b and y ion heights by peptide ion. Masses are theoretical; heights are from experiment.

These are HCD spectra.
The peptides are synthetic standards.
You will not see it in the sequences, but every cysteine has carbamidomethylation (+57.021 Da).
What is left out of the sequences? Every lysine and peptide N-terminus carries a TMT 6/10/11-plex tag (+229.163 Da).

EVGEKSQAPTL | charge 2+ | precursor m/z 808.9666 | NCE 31
233.150[3.0](y2) 330.202[21.0](y3) 359.213[10.0](b1)
401.239[4.0](y4) 458.281[7.0](b2) 501.305[5.0](b5 2+)
515.303[2.0](b3) 544.821[3.0](b6 2+) 608.851[41.0](b7 2+)
616.330[1.0](y6) 629.864[2.0](y10 2+) 644.369[100.0](b8 2+)
692.895[7.0](b9 2+) 743.419[24.0](b10 2+) 973.588[5.0](y7)
1088.635[3.0](b6) 1102.631[2.0](y8) 1159.652[8.0](y9)
1216.694[7.0](b7) 1258.720[6.0](y10) 1287.731[12.0](b8)

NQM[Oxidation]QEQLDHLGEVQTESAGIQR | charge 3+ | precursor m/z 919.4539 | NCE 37
175.119[26.0](y1) 303.178[5.0](y2) 344.213[10.0](b1)
472.272[20.0](b2) 544.320[8.0](y5) 619.307[14.0](b3)
631.352[25.0](y6) 685.322[21.0](b9 2+) 741.864[4.0](b10 2+)
747.366[10.0](b4) 760.395[15.0](y7) 762.892[6.0](y14 2+)
770.375[8.0](b11 2+) 834.896[9.0](b12 2+) 861.442[27.0](y8)
876.408[15.0](b5) 884.430[3.0](b13 2+) 989.501[34.0](y9)
1004.467[15.0](b6) 1088.569[30.0](y10) 1117.551[9.0](b7)
1217.612[15.0](y11) 1232.578[30.0](b8) 1274.634[100.0](y12)
1291.621[3.0](b21 2+) 1387.718[34.0](y13) 1524.776[7.0](y14)
1639.803[4.0](y15)

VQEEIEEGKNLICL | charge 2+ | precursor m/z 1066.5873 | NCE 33
329.239[77.4](b1) 457.297[50.7](b2) 586.340[39.4](b3)
715.382[76.1](b4) 750.919[39.4](b9 2+) 807.941[100.0](b10 2+)
828.466[32.4](b5) 864.483[81.7](b11 2+) 957.509[36.6](b6)
1001.040[83.1](b13 2+) 1046.623[39.4](y7) 1086.552[38.0](b7)
1175.666[21.1](y8) 1304.708[33.8](y9) 1417.792[22.5](y10)
1546.835[9.9](y11) 1675.877[9.9](y12) 1803.936[11.3](y13)

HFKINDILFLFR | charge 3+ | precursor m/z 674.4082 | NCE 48
175.119[83.0](y1) 184.118[4.0](b1 2+) 322.187[13.0](y2)
367.229[51.0](b1) 435.271[9.0](y3) 436.281[20.0](b3 2+)
514.298[18.0](b2) 549.845[11.0](b5 2+) 582.340[9.0](y4)
607.358[100.0](b6 2+) 663.900[8.0](b7 2+) 695.424[9.0](y5)
808.508[34.0](y6) 923.535[6.0](y7) 1037.578[5.0](y8)
1150.662[4.0](y9)

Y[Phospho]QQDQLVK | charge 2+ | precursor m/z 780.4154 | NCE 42
376.276[100.0](y1) 473.200[56.0](b1) 475.344[48.0](y2)
588.428[22.0](y3) 601.258[30.0](b2) 716.487[28.0](y4)
729.317[20.0](b3) 831.514[9.0](y5) 844.344[65.0](b4)
959.572[5.0](y6) 972.403[34.0](b5) 1085.487[16.0](b6)
1087.631[5.0](y7) 1184.555[7.0](b7)